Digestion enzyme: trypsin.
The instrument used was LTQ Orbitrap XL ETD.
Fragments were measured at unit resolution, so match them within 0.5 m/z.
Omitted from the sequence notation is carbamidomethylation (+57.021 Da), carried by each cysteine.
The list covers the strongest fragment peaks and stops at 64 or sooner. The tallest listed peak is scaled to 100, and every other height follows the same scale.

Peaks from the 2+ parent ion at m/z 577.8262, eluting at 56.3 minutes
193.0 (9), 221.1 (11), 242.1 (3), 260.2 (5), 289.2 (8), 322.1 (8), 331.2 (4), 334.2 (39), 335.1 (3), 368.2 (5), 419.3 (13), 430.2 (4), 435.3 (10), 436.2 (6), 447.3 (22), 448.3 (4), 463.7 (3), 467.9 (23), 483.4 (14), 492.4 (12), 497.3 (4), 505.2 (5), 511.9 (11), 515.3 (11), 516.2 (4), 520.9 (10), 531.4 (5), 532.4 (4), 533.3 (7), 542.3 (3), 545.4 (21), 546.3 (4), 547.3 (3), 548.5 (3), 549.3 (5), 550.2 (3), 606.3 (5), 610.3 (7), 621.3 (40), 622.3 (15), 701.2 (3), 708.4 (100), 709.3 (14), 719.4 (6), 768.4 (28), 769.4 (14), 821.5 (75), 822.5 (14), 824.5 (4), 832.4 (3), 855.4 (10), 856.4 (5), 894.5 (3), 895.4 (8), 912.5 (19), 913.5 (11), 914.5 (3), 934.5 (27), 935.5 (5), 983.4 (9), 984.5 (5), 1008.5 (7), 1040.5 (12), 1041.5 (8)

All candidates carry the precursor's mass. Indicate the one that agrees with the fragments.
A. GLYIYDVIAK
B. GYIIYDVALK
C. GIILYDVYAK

B (GYIIYDVALK). Ion types: b and y; matched: 13 for A, 16 for B and 5 for C.

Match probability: 0.99
Matched peaks:
* 193.0 = a2
* 221.1 = b2
* 242.1 = y2-H2O
* 260.2 = y2
* 331.2 = y3
* 334.2 = b3
* 419.3 = a4
* 430.2 = y4
* 447.3 = b4
* 448.3 = b4 iso1
* 467.9 = y8++
* 545.4 = y5
* 546.3 = y5 iso1
* 549.3 = y9++
* 610.3 = b5
* 708.4 = y6
* 709.3 = y6 iso1
* 821.5 = y7
* 822.5 = y7 iso1
* 824.5 = b7
* 895.4 = b8
* 934.5 = y8
* 935.5 = y8 iso1
* 1008.5 = b9